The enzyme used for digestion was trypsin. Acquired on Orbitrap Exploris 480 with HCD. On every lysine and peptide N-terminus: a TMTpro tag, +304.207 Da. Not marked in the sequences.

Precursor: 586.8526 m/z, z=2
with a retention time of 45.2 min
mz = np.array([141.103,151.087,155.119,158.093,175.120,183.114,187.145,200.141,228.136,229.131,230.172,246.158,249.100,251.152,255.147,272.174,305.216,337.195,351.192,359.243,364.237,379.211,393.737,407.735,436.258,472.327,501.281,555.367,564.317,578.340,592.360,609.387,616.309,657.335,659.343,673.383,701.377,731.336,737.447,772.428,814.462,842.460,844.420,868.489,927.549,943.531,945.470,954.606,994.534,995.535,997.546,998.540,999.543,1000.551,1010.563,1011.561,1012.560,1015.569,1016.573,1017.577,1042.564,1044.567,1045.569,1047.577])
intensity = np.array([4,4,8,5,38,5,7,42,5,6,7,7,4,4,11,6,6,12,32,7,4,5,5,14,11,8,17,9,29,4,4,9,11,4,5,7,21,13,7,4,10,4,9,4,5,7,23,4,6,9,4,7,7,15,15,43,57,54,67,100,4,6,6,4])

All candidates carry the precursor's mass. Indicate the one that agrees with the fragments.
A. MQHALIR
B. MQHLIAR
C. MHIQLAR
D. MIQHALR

The answer is B, MQHLIAR. How many b and y ions does each candidate match? 7 for A, 12 for B, 8 for C and 6 for D.

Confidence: firm
Peaks accounted for: y1 +R = 175.120 | y2 +A = 246.158 | y3 +I = 359.243 | y4 +L = 472.327 | y5 +H = 609.387 | y6 +Q = 737.447 | b1 +M = 436.258 | b2 +Q = 564.317 | b3 +H = 701.377 | b4 +L = 814.462 | b4^2 = 407.735 | b5 +I = 927.549 | y1-17 = 158.093 | y2-17 = 229.131 | y5-17 = 592.360 | a3 = 673.383 | prec-17^2 = 578.340 | internal HLI = 364.237 | internal QHL = 379.211 | tag ion = 305.216